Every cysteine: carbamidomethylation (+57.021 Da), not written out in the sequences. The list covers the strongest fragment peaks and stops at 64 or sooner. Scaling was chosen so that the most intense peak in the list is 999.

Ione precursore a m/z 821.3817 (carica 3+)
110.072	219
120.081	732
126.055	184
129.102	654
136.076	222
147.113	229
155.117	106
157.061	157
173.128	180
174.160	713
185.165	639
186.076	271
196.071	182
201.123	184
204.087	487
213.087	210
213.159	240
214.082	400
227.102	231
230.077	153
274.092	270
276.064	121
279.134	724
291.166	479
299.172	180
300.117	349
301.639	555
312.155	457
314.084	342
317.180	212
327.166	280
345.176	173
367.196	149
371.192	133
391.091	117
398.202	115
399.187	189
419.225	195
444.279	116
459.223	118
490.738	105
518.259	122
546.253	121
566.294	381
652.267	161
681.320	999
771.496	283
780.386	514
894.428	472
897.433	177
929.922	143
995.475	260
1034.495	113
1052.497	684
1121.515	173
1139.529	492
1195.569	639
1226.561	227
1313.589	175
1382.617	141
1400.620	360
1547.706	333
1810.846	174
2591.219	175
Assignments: 120.08 immonium F; 129.10 y1-18; 147.11 y1; 173.13 int SI-28; 201.12 int SI; 213.09 int PD; 214.08 b3-18; 291.17 y3; 300.12 int SPD; 312.16 int PDV; 317.18 a4; 327.17 b4-18; 345.18 b4; 398.20 b5-18; 399.19 int SPDV; 419.23 y4; 459.22 int PDVF; 546.25 int PDVFS; 566.29 y5; 681.32 y6; 780.39 y7; 894.43 y8; 897.43 b10-18; 929.92 y18(2+); 995.48 y9; 1034.50 y10-18; 1052.50 y10; 1121.52 y11-18; 1139.53 y11; 1226.56 y12; 1313.59 y13; 1382.62 y14-18; 1400.62 y14; 1547.71 y15
What it could be:
1) GSSIATSPDVFSSSSGTNVDFQGSK (prob. 0.99)
Mods: none; Chemical formula: C103H160N28O42; Precursor mass error: -0.5 ppm; Intensity explained: 57%; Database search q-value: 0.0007; Order not shown by the fragments: G1-I4, A5-S7, P8-V10, G23-S24

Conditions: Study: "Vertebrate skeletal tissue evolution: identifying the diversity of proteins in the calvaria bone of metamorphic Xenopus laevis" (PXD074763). The sample was taken from Xenopus laevis. Experimental condition: material: calvaria bone (frontoparietal); time: stage NF60 (metamorphic tadpole). Digested with trypsin. Spectra from Q Exactive HF-X. Fragments with a clear isotope pattern were recalculated as singly charged ions.